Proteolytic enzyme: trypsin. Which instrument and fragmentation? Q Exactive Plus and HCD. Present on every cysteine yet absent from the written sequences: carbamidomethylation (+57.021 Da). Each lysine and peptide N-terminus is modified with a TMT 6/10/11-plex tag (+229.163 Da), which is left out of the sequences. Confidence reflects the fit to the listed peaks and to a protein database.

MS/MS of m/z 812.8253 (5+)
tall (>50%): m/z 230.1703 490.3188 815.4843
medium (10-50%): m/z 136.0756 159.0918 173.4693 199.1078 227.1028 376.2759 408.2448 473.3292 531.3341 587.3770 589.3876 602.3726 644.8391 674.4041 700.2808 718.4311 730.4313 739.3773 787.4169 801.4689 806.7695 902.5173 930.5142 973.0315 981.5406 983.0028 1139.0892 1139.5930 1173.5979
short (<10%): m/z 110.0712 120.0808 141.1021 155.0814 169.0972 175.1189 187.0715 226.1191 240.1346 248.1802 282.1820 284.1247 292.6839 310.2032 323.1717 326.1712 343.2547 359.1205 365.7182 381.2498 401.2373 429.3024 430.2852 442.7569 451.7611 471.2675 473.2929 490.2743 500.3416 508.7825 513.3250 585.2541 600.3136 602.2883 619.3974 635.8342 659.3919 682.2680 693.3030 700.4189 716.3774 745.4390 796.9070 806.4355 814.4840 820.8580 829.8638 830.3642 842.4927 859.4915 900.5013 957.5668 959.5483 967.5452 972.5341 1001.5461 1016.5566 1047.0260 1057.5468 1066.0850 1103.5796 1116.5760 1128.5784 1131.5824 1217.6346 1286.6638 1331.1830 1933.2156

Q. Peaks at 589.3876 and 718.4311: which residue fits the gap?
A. A gap of 129.0435 fits glutamate (E), residue mass 129.0426.

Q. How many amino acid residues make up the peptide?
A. Number of residues: 35.

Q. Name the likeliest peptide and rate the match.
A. SLTAQATGGSNASSAAKPAATEDDLLGDADPEVNK
Estimated probability: 98%

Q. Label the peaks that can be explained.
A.
mz,ion
376.2759,y1+
490.3188,y2+
589.3876,y3+
718.4311,y4+
815.4843,y5+
408.2448,y5++
930.5142,y6+
1001.5461,y7+
1116.5760,y8+
1173.5979,y9+
430.2852,b2+
531.3341,b3+
602.3726,b4+
730.4313,b5+
801.4689,b6+
902.5173,b7+
959.5483,b8+
1016.5566,b9+
1103.5796,b10+
1217.6346,b11+
981.5406,b17++
1331.1830,b24++
473.2929,y2-NH3+
700.4189,y4-H2O+
513.3250,b3-H2O+
972.5341,b17-H2O++
973.0315,b17-NH3++
141.1021,internal-PA-CO
169.0972,internal-PA
187.0715,internal-DA
199.1078,internal-PE-CO
227.1028,internal-PE
240.1346,internal-PAA
284.1247,internal-ADP
326.1712,internal-PEV
359.1205,internal-GDAD
429.3024,internal-AK
500.3416,internal-AAK
585.2541,internal-PAATED
587.3770,internal-SAAK
230.1703,tag ion